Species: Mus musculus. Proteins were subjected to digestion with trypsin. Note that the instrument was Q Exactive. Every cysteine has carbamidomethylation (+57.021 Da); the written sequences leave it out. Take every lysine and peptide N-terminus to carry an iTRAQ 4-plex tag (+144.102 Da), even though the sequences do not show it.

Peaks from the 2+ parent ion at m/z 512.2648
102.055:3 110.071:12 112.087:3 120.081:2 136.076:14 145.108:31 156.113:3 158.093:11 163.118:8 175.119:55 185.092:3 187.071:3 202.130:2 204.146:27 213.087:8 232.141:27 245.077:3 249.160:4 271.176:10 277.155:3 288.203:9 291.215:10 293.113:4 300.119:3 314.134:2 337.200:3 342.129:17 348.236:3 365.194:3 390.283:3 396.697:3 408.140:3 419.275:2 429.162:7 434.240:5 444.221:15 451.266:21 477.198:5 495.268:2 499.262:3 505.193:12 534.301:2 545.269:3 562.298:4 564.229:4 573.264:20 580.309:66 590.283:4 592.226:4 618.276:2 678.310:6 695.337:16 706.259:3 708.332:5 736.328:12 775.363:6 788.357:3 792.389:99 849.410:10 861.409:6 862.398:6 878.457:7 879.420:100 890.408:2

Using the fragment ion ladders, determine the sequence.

A neutral mass of 1022.515 Da follows from the precursor at m/z 512.2648 with charge 2+.

For the y series, read from the C-terminus and start from water plus a proton (19.018):
y1 175.119: +156.101 = R
y2 288.203: +113.084 = L/I
y3 451.266: +163.063 = Y
y4 580.309: +129.043 = E
y5 695.337: +115.028 = D
y6 792.389: +97.052 = P
MH+ exceeds the last y ion by 231.13, corresponding to S with the terminal +144.10

The b-ion series, read from the N-terminus, with a start of 1.007 (one proton):
b1 232.141: +231.134 = S with the terminal +144.10
b3 444.221: +212.080 = perhaps D + P (order unknown)
b4 573.264: +129.043 = E
b5 736.328: +163.064 = Y
b6 849.410: +113.082 = L/I
Going from the last b ion to the whole peptide (MH+ minus water): 156.10 = R

Result: SPDEYLR, 1022.515 Da (calculated). The ladders do not distinguish L from I.

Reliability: high
Fragment ions:
  792.389 y6
  580.309 y4
  175.119 y1
  145.108 whole tag
  204.146 a1
  232.141 b1
  451.266 y3
  573.264 b4
  342.129 int. PDE
  695.337 y5
  444.221 b3
  136.076 Imm-Y
  736.328 b5
  505.193 int. PDEY
  158.093 y1-NH3
  271.176 y2-NH3
  849.410 b6
  288.203 y2
  213.087 int. PD
  678.310 y5-NH3
  775.363 y6-NH3
  434.240 y3-NH3
  708.332 a5
  562.298 y4-H2O
  293.113 int. EY
  249.160 int. YL-CO
  396.697 y6++
  408.140 int. DEY
  185.092 int. PD-CO
  277.155 int. YL
  102.055 Imm-E
  112.087 Imm-R-NH3
  545.269 a4
  245.077 int. DE
  618.276 int. PDEYL